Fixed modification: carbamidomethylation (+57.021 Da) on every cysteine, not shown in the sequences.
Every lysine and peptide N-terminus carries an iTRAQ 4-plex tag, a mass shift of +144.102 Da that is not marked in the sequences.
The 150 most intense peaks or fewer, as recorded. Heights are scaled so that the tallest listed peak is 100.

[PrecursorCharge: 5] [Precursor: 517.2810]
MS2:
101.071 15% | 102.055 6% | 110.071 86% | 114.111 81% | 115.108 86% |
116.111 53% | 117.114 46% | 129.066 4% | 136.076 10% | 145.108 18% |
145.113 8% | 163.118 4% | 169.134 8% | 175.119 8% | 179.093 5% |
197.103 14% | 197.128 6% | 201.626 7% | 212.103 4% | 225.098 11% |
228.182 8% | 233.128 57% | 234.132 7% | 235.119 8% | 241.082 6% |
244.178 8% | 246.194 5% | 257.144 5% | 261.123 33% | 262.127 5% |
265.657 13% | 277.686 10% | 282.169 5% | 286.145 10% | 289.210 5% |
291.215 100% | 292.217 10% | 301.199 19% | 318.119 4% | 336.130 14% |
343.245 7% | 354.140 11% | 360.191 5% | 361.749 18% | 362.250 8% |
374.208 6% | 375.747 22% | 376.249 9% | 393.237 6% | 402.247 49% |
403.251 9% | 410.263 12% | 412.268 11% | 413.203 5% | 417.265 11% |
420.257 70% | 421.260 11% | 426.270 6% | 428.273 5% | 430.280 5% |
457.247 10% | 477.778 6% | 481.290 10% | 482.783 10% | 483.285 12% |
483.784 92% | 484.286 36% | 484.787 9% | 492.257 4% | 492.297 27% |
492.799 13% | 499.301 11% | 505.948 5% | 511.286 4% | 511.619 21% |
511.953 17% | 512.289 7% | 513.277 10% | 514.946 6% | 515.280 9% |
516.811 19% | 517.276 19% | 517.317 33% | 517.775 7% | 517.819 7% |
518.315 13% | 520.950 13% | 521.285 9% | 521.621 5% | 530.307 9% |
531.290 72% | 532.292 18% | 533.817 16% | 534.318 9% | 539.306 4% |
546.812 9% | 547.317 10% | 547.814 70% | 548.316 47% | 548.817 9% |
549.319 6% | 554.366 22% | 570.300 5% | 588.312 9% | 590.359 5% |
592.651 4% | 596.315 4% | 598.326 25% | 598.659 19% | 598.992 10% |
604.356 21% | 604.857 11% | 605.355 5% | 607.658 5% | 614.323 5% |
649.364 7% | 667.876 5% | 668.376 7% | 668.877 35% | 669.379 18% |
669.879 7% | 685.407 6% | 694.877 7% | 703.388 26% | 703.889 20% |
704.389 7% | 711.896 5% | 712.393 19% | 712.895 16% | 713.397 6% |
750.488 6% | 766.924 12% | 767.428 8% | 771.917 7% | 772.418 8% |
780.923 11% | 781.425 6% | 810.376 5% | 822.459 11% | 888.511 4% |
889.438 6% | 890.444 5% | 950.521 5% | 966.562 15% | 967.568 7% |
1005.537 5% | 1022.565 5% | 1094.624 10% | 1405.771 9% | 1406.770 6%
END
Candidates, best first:
- HKPVTN[+0.9840]QIESHPYLTQEK - highly likely, 90%
Mods: deamidation on N6; Formula: C107[13C]9H184N29[15N]3O34; Share of listed intensity explained: 71%; Bond coverage: 14 of 17; Taxon: Mus musculus
Peak assignments:
* 291.215 = y1
* 420.257 = y2
* 649.364 = y4
* 1022.565 = y7
* 282.169 = b1
* 554.366 = b2
* 277.686 = b2++
* 750.488 = b4
* 375.747 = b4++
* 426.270 = b5++
* 966.562 = b6
* 483.784 = b6++
* 1094.624 = b7
* 547.814 = b7++
* 604.356 = b8++
* 668.877 = b9++
* 712.393 = b10++
* 780.923 = b11++
* 520.950 = b11+++
* 607.658 = b13+++
* 402.247 = y2-H2O
* 201.626 = y2-H2O++
* 530.307 = y3-H2O
* 531.290 = y3-NH3
* 265.657 = y3-H2O++
* 1005.537 = y7-NH3
* 417.265 = b5-H2O++
* 539.306 = b7-NH3++
* 1405.771 = b10-H2O
* 703.388 = b10-H2O++
* 771.917 = b11-H2O++
* 169.134 = PV-CO internal
* 197.103 = SH-CO internal
* 197.128 = PV internal
* 225.098 = SH internal
* 233.128 = PY-CO internal
* 235.119 = HP internal
* 261.123 = PY internal
* 336.130 = ESH-H2O internal
* 354.140 = ESH internal
* 374.208 = PYL internal
* 413.203 = PVTN[+0.9840] internal
* 101.071 = immonium Q
* 102.055 = immonium E
* 110.071 = immonium H
* 136.076 = immonium Y
* 145.108 = cleaved tag
* 114.111 = tag reporter
* 115.108 = tag reporter
* 116.111 = tag reporter
* 117.114 = tag reporter
* 234.132 = PY-CO internal iso1
* 262.127 = PY internal iso1
* 292.217 = y1 iso1
* 376.249 = b4++ iso1
* 403.251 = y2-H2O iso1
* 421.260 = y2 iso1
* 484.286 = b6++ iso1
* 484.787 = b6++ iso2
* 521.285 = b11+++ iso1
* 521.621 = b11+++ iso2
* 532.292 = y3-NH3 iso1
* 548.316 = b7++ iso1
* 548.817 = b7++ iso2
* 549.319 = b7++ iso3
* 604.857 = b8++ iso1
* 605.355 = b8++ iso2
* 669.379 = b9++ iso1
* 669.879 = b9++ iso2
* 703.889 = b10-H2O++ iso1
* 704.389 = b10-H2O++ iso2
* 712.895 = b10++ iso1
* 713.397 = b10++ iso2
* 772.418 = b11-H2O++ iso1
* 781.425 = b11++ iso1
* 967.568 = b6 iso1
* 1406.770 = b10-H2O iso1

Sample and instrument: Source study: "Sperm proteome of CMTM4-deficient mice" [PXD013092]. The material is from Mus musculus. Sample conditions: material: sperm; itraq mix: Cmtm4 knockout and wild type. Digestion of the proteins employed trypsin. Source instrument: Q Exactive.